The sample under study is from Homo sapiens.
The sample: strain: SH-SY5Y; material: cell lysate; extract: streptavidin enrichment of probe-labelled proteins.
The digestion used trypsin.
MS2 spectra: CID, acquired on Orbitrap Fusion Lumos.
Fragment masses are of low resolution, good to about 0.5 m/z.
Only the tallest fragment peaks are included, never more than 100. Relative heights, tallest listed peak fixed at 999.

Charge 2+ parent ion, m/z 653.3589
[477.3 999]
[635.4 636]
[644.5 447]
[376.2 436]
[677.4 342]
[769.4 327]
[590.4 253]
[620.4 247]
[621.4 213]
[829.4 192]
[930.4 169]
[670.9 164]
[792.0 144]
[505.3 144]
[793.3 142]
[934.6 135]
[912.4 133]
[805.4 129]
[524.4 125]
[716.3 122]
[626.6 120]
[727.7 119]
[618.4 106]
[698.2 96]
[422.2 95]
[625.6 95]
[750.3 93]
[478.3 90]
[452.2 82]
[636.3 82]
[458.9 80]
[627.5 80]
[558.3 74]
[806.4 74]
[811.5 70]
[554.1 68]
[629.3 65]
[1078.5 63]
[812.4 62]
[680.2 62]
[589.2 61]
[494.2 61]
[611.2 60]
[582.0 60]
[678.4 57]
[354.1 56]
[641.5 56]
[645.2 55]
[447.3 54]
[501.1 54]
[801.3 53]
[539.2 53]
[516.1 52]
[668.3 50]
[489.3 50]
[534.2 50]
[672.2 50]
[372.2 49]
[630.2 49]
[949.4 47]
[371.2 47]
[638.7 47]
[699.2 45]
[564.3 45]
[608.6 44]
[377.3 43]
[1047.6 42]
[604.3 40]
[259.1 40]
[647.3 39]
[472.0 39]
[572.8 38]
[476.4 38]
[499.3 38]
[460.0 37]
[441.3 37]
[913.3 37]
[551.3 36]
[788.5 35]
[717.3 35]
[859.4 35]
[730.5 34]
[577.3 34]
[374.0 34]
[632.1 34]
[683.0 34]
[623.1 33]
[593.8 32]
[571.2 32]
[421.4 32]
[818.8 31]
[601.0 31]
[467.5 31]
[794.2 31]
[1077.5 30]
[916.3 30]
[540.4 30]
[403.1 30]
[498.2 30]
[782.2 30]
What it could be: {"EEIEQSLTK(+229.16)": "99%"}
Calculated monoisotopic mass: 1304.7027 Da | Precursor mass error: +0.5 ppm | Explained intensity: 45% | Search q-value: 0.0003 | Source protein: E3 ubiquitin/ISG15 ligase TRIM25 (TRIM25, Q14258) | Residues: 293-301 | Taxon: Homo sapiens | Order taken from the database: none
Explained peaks: 259.1 -> b2, 354.1 -> b3-H2O, 372.2 -> b3, 376.2 -> y1, 377.3 -> y1 iso1, 458.9 -> y6-H2O²⁺, 477.3 -> y2, 478.3 -> y2 iso1, 501.1 -> b4, 524.4 -> y7²⁺, 590.4 -> y3, 611.2 -> b5-H2O, 629.3 -> b5, 644.5 -> prec-H2O²⁺, 677.4 -> y4, 678.4 -> y4 iso1, 698.2 -> b6-H2O, 716.3 -> b6, 717.3 -> b6 iso1, 788.5 -> y5-NH3, 805.4 -> y5, 806.4 -> y5 iso1, 829.4 -> b7, 912.4 -> b8-H2O, 930.4 -> b8, 934.6 -> y6, 1047.6 -> y7